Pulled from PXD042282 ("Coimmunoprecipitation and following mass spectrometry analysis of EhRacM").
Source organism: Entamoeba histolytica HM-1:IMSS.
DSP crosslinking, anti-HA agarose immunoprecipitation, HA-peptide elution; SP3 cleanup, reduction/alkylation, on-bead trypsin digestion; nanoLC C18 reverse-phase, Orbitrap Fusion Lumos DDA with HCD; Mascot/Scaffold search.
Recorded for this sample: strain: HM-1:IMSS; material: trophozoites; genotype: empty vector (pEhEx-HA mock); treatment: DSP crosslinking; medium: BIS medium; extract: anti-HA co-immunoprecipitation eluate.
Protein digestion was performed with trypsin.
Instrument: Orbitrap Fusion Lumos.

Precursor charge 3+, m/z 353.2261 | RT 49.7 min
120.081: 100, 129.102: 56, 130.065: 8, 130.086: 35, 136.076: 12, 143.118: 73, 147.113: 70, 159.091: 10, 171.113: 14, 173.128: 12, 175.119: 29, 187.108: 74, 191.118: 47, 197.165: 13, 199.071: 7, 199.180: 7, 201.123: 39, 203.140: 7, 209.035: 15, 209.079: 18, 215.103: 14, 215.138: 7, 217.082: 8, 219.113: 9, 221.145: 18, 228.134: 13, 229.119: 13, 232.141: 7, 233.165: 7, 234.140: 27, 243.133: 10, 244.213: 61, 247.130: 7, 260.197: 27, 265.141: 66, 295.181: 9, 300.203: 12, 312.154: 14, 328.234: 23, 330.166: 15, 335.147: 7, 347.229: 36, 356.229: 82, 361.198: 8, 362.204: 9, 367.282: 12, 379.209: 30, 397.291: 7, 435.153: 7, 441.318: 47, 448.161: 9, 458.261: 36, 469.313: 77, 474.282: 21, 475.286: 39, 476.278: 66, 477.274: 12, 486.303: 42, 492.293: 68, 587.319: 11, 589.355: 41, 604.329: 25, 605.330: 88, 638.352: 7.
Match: KGGLIIESIK 0.99
Modified residues: none
Chemical formula: C48H88N12O14
Theoretical neutral mass: 1056.6543 Da
Precursor error: +2.1 ppm
Intensity explained: 32%
Cleavages seen: 5 of 9
Neutral mass: 1056.656 Da
Residues whose order the peaks leave open: K1-L4, I6-E7
Peak annotations:
mz,ion
147.113,y1
260.197,y2
347.229,y3
589.355,y5
295.181,y5 2+
356.229,b4
469.313,b5
129.102,y1-H2O
130.086,y1-NH3
458.261,y4-H2O
328.234,a4
441.318,a5
228.134,internal GGL
312.154,internal IES-H2O
330.166,internal IES